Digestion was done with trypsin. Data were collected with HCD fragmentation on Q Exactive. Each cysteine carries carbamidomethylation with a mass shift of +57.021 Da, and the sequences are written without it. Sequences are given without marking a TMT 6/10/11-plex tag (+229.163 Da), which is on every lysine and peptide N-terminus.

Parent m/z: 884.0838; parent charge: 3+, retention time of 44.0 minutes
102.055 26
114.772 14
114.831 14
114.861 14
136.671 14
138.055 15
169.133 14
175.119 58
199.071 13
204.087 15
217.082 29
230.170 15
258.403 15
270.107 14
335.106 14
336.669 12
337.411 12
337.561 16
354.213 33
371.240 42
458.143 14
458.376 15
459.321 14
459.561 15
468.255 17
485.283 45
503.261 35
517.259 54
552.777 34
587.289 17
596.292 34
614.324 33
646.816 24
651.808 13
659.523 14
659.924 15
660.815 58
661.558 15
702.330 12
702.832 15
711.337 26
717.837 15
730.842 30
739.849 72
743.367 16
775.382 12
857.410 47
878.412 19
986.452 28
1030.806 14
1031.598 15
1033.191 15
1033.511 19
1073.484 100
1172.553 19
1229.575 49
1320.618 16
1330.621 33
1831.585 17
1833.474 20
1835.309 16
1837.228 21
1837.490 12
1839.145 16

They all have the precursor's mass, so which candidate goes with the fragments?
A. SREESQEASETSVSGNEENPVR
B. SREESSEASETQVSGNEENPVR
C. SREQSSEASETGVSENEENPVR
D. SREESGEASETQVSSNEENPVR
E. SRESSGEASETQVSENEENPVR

C: SREQSSEASETGVSENEENPVR. Looking at matched b and y ions, we get 6 for A, 6 for B, 19 for C, 6 for D and 12 for E.

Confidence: confident
Fragment annotation: 102.06 is immonium E | 175.12 is y1 | 199.07 is SE-H2O internal | 217.08 is SE internal | 230.17 is whole tag | 354.21 is y3-NH3 | 371.24 is y3 | 468.26 is y4-NH3 | 485.28 is y4 | 517.26 is b7++ | 552.78 is b8++ | 587.29 is b9-H2O++ | 596.29 is b9++ | 614.32 is y5 | 651.81 is b10-H2O++ | 660.82 is b10++ | 702.33 is b11-H2O++ | 702.83 is b11-NH3++ | 711.34 is b11++ | 730.84 is b12-H2O++ | 739.85 is b12++ | 743.37 is y6 | 857.41 is y7 | 878.41 is precursor-NH3+++ | 986.45 is y8 | 1033.51 is b7 | 1073.48 is y9 | 1172.55 is y10 | 1229.58 is y11 | 1320.62 is b10 | 1330.62 is y12